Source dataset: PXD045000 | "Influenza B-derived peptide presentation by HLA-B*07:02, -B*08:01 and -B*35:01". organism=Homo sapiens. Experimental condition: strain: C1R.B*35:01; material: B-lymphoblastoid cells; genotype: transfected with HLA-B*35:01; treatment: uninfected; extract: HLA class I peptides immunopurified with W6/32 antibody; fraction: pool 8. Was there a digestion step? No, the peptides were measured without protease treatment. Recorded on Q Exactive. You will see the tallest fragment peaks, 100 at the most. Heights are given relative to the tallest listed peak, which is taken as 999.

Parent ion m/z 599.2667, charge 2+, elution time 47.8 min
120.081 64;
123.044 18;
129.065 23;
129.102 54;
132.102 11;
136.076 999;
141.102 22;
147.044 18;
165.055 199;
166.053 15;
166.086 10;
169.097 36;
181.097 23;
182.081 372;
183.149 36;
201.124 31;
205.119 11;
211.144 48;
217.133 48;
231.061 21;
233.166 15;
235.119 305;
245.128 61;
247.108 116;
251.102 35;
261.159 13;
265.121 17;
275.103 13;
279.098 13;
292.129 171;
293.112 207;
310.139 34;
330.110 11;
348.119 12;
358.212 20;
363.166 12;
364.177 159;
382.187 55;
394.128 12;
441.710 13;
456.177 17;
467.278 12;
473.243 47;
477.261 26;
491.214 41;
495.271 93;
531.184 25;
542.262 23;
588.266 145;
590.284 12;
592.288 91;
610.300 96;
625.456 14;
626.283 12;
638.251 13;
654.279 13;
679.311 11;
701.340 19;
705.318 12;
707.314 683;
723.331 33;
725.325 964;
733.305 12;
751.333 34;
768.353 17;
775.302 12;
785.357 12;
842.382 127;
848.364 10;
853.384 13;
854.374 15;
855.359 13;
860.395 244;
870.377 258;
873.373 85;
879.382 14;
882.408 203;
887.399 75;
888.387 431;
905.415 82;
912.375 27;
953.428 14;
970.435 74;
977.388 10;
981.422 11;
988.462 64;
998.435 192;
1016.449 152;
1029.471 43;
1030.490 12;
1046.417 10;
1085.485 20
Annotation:
- y1+ +Y, 182.081
- y2+ +Q, 310.139
- b2+ +HP, 235.119
- b3+ +F, 382.187
- b4+ +I, 495.271
- b5+ +D, 610.300
- b6+ +D, 725.325
- b6++, 363.166
- b7+ +Y, 888.387
- b8+ +Q, 1016.449
- y2-H2O+, 292.129
- y2-NH3+, 293.112
- y3-NH3+, 456.177
- b3-H2O+, 364.177
- b4-H2O+, 477.261
- b5-H2O+, 592.288
- b6-H2O+, 707.314
- b7-H2O+, 870.377
- b8-H2O+, 998.435
- a4+, 467.278
- a7+, 860.395
- int PF-CO, 217.133
- int DD, 231.061
- int FI-CO, 233.166
- int PF, 245.128
- int DY-CO, 251.102
- int FI, 261.159
- int DY, 279.098
- int PFI, 358.212
- int PFID, 473.243
- int FIDD, 491.214
- int PFIDD, 588.266
- int PFIDDY, 751.333
- Imm-F, 120.081
- Imm-Y, 136.076
Call: HPFIDDYQY
Estimated probability: 0.99
Other candidates: -
Modifications: none
Error: +4.2 ppm
Share of listed intensity explained: 76%
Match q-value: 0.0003
Precursor neutral mass: 1196.519 Da
Residues whose order the peaks leave open: H1-P2